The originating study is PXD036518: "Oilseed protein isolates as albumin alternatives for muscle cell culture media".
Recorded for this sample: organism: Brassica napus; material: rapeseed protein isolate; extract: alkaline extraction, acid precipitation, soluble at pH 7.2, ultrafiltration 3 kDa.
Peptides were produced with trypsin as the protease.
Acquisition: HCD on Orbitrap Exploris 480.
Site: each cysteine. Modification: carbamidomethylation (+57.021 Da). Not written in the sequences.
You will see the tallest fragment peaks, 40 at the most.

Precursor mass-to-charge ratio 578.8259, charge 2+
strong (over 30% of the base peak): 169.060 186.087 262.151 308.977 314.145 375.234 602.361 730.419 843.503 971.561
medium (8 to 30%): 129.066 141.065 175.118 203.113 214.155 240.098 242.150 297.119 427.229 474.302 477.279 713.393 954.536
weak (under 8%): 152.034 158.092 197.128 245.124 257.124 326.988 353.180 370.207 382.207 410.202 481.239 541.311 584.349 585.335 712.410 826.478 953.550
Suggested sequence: GQQLQQVISR (99%)
PTMs: none
Precursor mass error: +1.1 ppm
Explained intensity: 84%
Cleavages seen: 8 of 9
Stretches of unproven order: G1-Q2
Peak assignments: 158.092: a2+, 169.060: b2-NH3+, 175.118: y1+, 186.087: b2+, 214.155: int QL-CO, 242.150: int QL, 245.124: y2-NH3+, 257.124: int QQ, 262.151: y2+, 297.119: b3-NH3+, 314.145: b3+, 370.207: int QQL, 375.234: y3+, 410.202: b4-NH3+, 427.229: b4+, 474.302: y4+, 477.279: y8-H2O++, 541.311: y9-H2O++, 584.349: y5-H2O+, 585.335: y5-NH3+, 602.361: y5+, 712.410: y6-H2O+, 713.393: y6-NH3+, 730.419: y6+, 826.478: y7-NH3+, 843.503: y7+, 953.550: y8-H2O+, 954.536: y8-NH3+, 971.561: y8+